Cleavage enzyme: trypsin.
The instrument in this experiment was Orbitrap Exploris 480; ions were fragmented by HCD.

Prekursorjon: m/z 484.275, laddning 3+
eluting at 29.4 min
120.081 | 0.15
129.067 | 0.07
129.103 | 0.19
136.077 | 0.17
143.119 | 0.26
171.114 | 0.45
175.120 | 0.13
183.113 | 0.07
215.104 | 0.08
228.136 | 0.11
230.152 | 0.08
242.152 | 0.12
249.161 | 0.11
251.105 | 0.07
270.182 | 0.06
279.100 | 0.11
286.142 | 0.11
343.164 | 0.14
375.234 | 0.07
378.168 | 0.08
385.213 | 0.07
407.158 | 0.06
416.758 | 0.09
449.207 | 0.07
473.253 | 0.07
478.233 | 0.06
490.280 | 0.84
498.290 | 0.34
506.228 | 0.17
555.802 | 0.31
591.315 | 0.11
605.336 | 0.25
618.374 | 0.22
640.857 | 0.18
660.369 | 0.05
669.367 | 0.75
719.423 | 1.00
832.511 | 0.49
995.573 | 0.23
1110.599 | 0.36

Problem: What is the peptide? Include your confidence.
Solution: LGAVDYITKPFAR, probability 99%

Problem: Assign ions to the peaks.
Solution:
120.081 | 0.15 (imm. F)
129.067 | 0.07 (int GA)
129.103 | 0.19 (?)
136.077 | 0.17 (imm. Y)
143.119 | 0.26 (a2)
171.114 | 0.45 (b2)
175.120 | 0.13 (y1)
183.113 | 0.07 (?)
215.104 | 0.08 (int VD)
228.136 | 0.11 (int GAV)
230.152 | 0.08 (int TK)
242.152 | 0.12 (b3)
249.161 | 0.11 (?)
251.105 | 0.07 (int DY-CO)
270.182 | 0.06 (?)
279.100 | 0.11 (int DY)
286.142 | 0.11 (int AVD)
343.164 | 0.14 (int GAVD)
375.234 | 0.07 (?)
378.168 | 0.08 (int VDY)
385.213 | 0.07 (?)
407.158 | 0.06 (?)
416.758 | 0.09 (y7 2+)
449.207 | 0.07 (int AVDY)
473.253 | 0.07 (y4-NH3)
478.233 | 0.06 (?)
490.280 | 0.84 (y4)
498.290 | 0.34 (y8 2+)
506.228 | 0.17 (?)
555.802 | 0.31 (y9 2+)
591.315 | 0.11 (?)
605.336 | 0.25 (y10 2+)
618.374 | 0.22 (y5)
640.857 | 0.18 (y11 2+)
660.369 | 0.05 (y12-H2O 2+)
669.367 | 0.75 (y12 2+)
719.423 | 1.00 (y6)
832.511 | 0.49 (y7)
995.573 | 0.23 (y8)
1110.599 | 0.36 (y9)

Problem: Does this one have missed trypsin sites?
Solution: None were missed.

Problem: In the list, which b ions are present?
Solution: b2 and b3.

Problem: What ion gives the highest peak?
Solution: The ion y6 gives the peak at m/z 719.423; it corresponds to the last 6 residues (TKPFAR), charge 1+.

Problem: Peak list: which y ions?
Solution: y1, y4, y5, y6, y7, y8, y9, y10, y11 and y12.